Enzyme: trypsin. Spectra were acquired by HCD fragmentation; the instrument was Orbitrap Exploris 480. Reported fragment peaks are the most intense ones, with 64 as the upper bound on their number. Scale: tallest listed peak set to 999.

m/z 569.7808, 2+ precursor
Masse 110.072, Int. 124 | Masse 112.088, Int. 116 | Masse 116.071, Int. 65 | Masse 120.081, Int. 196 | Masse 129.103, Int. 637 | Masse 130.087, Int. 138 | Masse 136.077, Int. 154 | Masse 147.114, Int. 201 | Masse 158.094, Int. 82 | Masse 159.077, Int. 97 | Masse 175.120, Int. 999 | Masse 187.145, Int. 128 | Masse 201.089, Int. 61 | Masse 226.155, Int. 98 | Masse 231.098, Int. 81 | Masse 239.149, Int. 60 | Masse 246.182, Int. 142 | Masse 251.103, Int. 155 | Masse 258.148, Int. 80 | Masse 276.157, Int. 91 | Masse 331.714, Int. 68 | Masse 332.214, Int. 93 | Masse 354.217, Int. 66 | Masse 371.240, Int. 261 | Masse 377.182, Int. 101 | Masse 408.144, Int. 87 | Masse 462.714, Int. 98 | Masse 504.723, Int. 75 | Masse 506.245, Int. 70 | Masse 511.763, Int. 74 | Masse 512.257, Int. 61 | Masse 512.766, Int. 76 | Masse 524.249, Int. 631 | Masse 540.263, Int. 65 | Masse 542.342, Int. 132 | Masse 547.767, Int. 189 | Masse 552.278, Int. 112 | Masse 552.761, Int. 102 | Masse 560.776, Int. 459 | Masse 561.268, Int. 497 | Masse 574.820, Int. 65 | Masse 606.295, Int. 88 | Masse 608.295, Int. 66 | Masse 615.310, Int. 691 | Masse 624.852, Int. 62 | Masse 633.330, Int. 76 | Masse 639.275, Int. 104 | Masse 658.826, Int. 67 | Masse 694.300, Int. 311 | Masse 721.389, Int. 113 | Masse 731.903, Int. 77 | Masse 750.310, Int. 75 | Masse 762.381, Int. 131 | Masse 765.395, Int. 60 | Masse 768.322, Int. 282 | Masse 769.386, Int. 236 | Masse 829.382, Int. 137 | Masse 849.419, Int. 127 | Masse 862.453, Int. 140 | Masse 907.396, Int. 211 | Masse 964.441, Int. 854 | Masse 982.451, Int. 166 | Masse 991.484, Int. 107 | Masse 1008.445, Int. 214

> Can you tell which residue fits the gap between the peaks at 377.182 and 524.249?
The gap comes to 147.067. The residue that fits is phenylalanine (F), residue mass 147.068.

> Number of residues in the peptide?
The peptide is 9 residues long.

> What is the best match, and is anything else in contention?
LTREDFSDR
Conf.: confident

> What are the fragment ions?
y1 (175.120) | y3 (377.182) | y4 (524.249) | y5 (639.275) | y6 (768.322) | y7²⁺ (462.714) | b3 (371.240) | b5 (615.310) | b6 (762.381) | b7 (849.419) | b8 (964.441) | y1-NH3 (158.094) | y4-H2O (506.245) | y6-H2O (750.310) | y7-NH3 (907.396) | y8-NH3 (1008.445) | y8-NH3²⁺ (504.723) | b3-NH3 (354.217) | a2 (187.145) | prec-H2O²⁺ (560.776) | prec-NH3²⁺ (561.268) | imm(R-NH3) (112.088) | imm(F) (120.081)

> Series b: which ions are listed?
b3, b5, b6, b7 and b8.

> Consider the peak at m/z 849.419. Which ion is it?
The peak at m/z 849.419 is b7: the first 7 residues (LTREDFS), charge 1+.

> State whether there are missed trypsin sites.
Yes, 1: after R3.

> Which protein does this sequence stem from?
Glutamate 5-kinase (proB, A0A6N7IUR3, Desulfofundulus thermobenzoicus), residues 109 to 117 (shared; other genes: 1).